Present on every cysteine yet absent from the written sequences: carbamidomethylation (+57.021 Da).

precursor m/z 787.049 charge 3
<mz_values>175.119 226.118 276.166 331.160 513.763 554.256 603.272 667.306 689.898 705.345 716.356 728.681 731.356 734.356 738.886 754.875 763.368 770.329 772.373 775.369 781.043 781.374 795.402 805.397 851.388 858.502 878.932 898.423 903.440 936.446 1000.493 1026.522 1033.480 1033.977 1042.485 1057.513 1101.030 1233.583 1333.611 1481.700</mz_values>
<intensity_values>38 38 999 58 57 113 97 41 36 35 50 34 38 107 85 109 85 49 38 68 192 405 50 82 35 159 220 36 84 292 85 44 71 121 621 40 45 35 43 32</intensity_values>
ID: ASSNKDFTPNRDKKTDYDTR (near certain)
Intensity explained: 87%
Organism: Homo sapiens
Order not fixed by the main ion series: P9-D12, T15-D16, Y17-D18
Labelled peaks: 175.119 -> y1 | 276.166 -> y2 | 513.763 -> y8^2+ | 554.256 -> y4 | 603.272 -> b6 | 667.306 -> b12^2+ | 705.345 -> y17^3+ | 731.356 -> b13^2+ | 734.356 -> y18^3+ | 754.875 -> y12^2+ | 763.368 -> y19^3+ | 770.329 -> y6 | 781.043 -> precursor-H2O^3+ | 781.374 -> precursor-NH3^3+ | 795.402 -> b14^2+ | 805.397 -> y13^2+ | 851.388 -> b8 | 878.932 -> y14^2+ | 898.423 -> y7 | 903.440 -> b16^2+ | 936.446 -> y15^2+ | 1000.493 -> y16^2+ | 1026.522 -> y8 | 1033.480 -> b18-H2O^2+ | 1033.977 -> b18-NH3^2+ | 1042.485 -> b18^2+ | 1057.513 -> y17^2+ | 1101.030 -> y18^2+ | 1333.611 -> b12

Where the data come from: The material is from Homo sapiens. Sample details: strain: HEK293T; material: cells. The sample was digested using trypsin. Fragmented by HCD.